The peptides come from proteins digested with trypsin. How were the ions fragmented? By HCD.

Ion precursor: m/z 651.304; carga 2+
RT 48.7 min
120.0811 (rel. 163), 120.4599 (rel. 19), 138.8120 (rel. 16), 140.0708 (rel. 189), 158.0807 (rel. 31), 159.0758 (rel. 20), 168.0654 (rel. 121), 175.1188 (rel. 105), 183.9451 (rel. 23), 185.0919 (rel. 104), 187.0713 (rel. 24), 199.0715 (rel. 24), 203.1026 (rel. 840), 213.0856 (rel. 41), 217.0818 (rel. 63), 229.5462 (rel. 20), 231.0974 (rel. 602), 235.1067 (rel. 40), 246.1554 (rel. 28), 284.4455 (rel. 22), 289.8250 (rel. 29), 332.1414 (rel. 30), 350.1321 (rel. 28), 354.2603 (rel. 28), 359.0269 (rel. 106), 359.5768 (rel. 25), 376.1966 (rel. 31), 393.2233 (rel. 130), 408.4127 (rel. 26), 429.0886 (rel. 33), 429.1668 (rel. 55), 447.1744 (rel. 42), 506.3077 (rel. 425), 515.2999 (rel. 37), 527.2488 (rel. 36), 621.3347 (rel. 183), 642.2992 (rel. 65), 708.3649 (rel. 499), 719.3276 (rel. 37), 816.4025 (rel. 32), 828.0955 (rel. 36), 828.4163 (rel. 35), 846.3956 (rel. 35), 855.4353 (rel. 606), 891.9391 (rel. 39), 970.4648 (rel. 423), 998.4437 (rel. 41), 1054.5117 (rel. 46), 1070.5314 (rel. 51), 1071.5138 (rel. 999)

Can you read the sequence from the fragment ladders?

Precursor: m/z 651.304; charge: 2+; neutral mass: 1300.593 Da.

y ladder as read from the C-terminus, with water plus a proton (19.018) as the base:
y1 175.1188: +156.1010 = R
y2 246.1554: +71.0366 = A
y3 393.2233: +147.0679 = F
y4 506.3077: +113.0844 = L/I
y5 621.3347: +115.0270 = possibly D
y6 708.3649: +87.0302 = S
y7 855.4353: +147.0704 = F
y8 970.4648: +115.0295 = D
y9 1071.5138: +101.0490 = T
Gap from the last y ion to MH+: 230.09 = maybe E + T; order not shown

b ladder (N-terminus first), start = proton (1.007):
b2 231.0974: +230.0901 = maybe E + T, or M + V; order not shown
b3 332.1414: +101.0440 = T
b4 447.1744: +115.0330 = D

Result: (230.0901 Da)TDFS(115.0270 Da)LFAR, incomplete where a mass is shown. Each L may be isoleucine.

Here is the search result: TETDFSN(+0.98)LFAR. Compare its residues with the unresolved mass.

- TE: calculated 230.090, observed 230.0901
- N(+0.98): calculated 115.027, observed 115.0270
Peptide mass: 1300.594 Da (calculated).

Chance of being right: 0.99
Identified fragments:
* 120.08 = immonium F
* 175.12 = y1
* 199.07 = internal TD-H2O
* 203.10 = a2
* 213.09 = b2-H2O
* 217.08 = internal TD
* 231.10 = b2
* 235.11 = internal FS
* 246.16 = y2
* 332.14 = b3
* 350.13 = internal DFS
* 376.20 = y3-NH3
* 393.22 = y3
* 429.17 = b4-H2O
* 447.17 = b4
* 506.31 = y4
* 527.25 = y9-H2O++
* 621.33 = y5
* 642.30 = parent-H2O++
* 708.36 = y6
* 855.44 = y7
* 970.46 = y8
* 1071.51 = y9